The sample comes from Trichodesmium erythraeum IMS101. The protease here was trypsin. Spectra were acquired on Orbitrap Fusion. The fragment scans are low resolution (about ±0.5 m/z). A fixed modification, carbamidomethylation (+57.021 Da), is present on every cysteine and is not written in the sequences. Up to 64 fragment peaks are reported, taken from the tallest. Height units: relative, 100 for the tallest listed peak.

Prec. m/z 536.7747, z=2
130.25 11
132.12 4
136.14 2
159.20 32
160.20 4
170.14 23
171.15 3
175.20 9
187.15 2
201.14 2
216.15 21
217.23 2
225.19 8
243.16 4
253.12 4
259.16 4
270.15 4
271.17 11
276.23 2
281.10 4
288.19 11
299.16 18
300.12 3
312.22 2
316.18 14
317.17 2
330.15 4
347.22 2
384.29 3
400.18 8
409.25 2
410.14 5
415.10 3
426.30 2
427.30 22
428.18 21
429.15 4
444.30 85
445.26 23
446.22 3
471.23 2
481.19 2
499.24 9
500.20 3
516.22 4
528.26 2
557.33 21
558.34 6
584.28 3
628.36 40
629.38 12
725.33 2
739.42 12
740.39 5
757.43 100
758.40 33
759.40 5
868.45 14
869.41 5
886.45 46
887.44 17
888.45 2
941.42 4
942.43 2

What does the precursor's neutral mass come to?
Taking the proton mass 1.00728 off the m/z and then multiplying by 2 gives 1071.535 Da.

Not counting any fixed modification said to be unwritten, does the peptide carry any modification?
None.

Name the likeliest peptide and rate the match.
WEEAIPATR (high)

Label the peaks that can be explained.
m/z 175.20: y1
m/z 259.16: y2-NH3
m/z 276.23: y2
m/z 288.19: a2
m/z 299.16: b2-NH3
m/z 316.18: b2
m/z 330.15: y3-NH3
m/z 347.22: y3
m/z 426.30: y4-H2O
m/z 427.30: y4-NH3 or b3-H2O
m/z 444.30: y4
m/z 516.22: b4
m/z 557.33: y5
m/z 558.34: y5 iso1
m/z 628.36: y6
m/z 629.38: b5
m/z 739.42: y7-H2O
m/z 757.43: y7
m/z 758.40: y7 iso1
m/z 868.45: y8-H2O
m/z 886.45: y8
m/z 887.44: y8 iso1